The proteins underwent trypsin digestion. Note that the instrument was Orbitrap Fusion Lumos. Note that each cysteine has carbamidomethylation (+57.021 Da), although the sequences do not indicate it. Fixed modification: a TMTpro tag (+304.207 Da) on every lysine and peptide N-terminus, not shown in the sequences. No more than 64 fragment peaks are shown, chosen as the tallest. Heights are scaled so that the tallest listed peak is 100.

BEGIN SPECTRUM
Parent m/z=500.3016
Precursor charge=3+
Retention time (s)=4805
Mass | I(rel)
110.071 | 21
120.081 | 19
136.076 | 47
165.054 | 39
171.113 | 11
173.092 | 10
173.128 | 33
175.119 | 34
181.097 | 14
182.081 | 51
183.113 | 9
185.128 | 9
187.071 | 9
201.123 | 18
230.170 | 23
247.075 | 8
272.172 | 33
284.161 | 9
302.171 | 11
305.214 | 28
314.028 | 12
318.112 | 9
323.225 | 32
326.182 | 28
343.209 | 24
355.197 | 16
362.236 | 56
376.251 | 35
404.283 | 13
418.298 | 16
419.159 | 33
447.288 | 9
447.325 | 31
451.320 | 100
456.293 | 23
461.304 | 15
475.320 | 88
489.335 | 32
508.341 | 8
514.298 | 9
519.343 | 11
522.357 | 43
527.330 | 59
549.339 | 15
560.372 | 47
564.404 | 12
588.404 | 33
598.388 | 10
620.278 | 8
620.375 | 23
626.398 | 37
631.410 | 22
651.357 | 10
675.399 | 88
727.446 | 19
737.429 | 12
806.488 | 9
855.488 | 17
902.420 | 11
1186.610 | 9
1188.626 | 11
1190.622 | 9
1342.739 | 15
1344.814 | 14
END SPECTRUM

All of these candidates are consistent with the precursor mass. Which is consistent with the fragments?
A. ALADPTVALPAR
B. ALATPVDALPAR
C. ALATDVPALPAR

A, i.e. ALADPTVALPAR.

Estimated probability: 99%
Assigned peaks: 675.399 b4, 527.330 y5, 560.372 b3, 626.398 y6, 376.251 b1, 175.119 y1, 489.335 b2, 305.214 cleaved tag, 326.182 y3-NH3, 343.209 y3, 456.293 y4, 727.446 y7, 855.488 b6-H2O, 806.488 y8-H2O